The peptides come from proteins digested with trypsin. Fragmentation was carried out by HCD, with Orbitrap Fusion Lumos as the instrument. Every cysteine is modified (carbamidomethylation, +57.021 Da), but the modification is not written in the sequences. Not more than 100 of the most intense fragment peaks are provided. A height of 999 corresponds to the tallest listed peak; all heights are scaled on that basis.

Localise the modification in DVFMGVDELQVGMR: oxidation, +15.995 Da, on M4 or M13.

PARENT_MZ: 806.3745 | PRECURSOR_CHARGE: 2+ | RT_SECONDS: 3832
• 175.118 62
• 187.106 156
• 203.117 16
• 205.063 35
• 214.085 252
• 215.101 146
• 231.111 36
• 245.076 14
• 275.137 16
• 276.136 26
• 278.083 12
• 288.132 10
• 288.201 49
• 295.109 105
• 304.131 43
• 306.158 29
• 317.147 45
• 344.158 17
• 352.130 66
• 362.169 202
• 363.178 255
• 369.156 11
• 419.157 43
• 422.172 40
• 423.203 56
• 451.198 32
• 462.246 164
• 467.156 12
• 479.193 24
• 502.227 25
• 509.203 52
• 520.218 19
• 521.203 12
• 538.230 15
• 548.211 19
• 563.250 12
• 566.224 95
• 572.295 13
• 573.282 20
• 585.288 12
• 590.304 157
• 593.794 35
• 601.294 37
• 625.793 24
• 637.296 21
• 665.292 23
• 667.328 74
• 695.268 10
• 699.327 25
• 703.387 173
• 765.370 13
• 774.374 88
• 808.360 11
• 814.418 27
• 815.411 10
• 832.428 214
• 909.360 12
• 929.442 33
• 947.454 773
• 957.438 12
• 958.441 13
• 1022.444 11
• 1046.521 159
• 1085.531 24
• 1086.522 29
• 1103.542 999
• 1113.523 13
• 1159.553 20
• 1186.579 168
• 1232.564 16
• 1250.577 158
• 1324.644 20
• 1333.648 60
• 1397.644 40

There is a fit between y3 at 363.178, y8 at 947.454 and y10 at 1103.542 and M4, and none between y3 at 363.178, y8 at 947.454 and y10 at 1103.542 and M13. The answer is M4, corresponding to DVFM(+15.99)GVDELQVGMR.

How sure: 0.99
Fragment assignments: 1103.542 = y10 | 947.454 = y8 | 363.178 = y3 | 832.428 = y7 | 362.169 = b3 | 703.387 = y6 | 1186.579 = y11-CH4SO | 462.246 = y4 | 1046.521 = y9 | 1250.577 = y11 | 590.304 = y5 | 187.106 = a2 | 215.101 = b2 | 295.109 = int. FM(+15.99) | 566.224 = b5 | 774.374 = precursor-CH4SO^2+ | 667.328 = y12-CH4SO^2+ | 352.130 = int. FM(+15.99)G | 175.118 = y1 | 1333.648 = y12-CH4SO | 509.203 = b4 | 304.131 = int. M(+15.99)GV | 419.157 = int. M(+15.99)GVD | 1397.644 = y12 | 601.294 = b6-CH4SO | 593.794 = y11-CH4SO^2+ | 205.063 = int. M(+15.99)G | 929.442 = y8-H2O | 451.198 = int. VFM(+15.99)G | 306.158 = y2 | 1086.522 = y10-NH3 | 814.418 = y7-H2O | 699.327 = y12^2+ | 502.227 = b5-CH4SO | 1085.531 = y10-H2O | 625.793 = y11^2+ | 665.292 = b6 | 637.296 = a6 | 573.282 = y5-NH3 | 548.211 = b5-H2O | 344.158 = b3-H2O | 538.230 = a5 | 245.076 = int. DE | 958.441 = b9-CH4SO | 909.360 = b8 | 1022.444 = b9